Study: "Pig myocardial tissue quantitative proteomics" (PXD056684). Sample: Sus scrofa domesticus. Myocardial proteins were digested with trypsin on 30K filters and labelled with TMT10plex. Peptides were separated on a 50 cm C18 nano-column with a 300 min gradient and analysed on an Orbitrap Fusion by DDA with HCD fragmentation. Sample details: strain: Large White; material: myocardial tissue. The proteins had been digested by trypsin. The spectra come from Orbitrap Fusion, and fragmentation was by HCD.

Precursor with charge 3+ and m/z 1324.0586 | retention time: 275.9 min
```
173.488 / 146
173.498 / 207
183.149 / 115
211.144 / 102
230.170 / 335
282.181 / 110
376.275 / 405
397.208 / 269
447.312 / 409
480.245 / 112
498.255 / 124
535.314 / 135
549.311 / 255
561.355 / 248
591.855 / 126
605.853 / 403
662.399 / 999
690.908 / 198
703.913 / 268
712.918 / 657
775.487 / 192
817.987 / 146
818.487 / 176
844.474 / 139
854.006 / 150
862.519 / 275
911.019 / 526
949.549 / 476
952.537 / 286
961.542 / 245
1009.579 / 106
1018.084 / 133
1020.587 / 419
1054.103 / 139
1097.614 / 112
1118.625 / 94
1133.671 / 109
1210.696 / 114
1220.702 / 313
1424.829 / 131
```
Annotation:
y1 +K(tmt): 376.275
y2 +A: 447.312
y3 +N: 561.355
y4 +T: 662.399
y5 +I: 775.487
y6 +S: 862.519
y7 +S: 949.549
y8 +A: 1020.587
y9 +L: 1133.671
y10 +S: 1220.702
b5: 844.474
b8 +GPV: 1097.614
b8^2+: 549.311
b9 +I: 1210.696
b9^2+: 605.853
b11 +LT: 1424.829
b11^2+: 712.918
b13^2+ +PL: 817.987
b15^2+ +AD: 911.019
b16^2+ +T: 961.542
b17^2+ +I: 1018.084
b11-18^2+: 703.913
b16-18^2+: 952.537
b17-17^2+: 1009.579
internal PL-28: 183.149
internal PL: 211.144
internal PLA: 282.181
internal PLAD: 397.208
internal PLADT: 498.255
cleaved tag: 230.170
b13^2+ isotope: 818.487
Best match: (tmt)-SLREEGPVILTPLADTIAEEGDTISLASSITNAK(tmt)
P(correct): 99%
Next best: n/a
Formula: C167[13C]8H295N41[15N]2O60
Monoisotopic mass: 3969.1564 Da
Error: -0.6 ppm
Intensity explained: 87%
Bonds covered: 18 of 33
Measured neutral mass: 3969.154 Da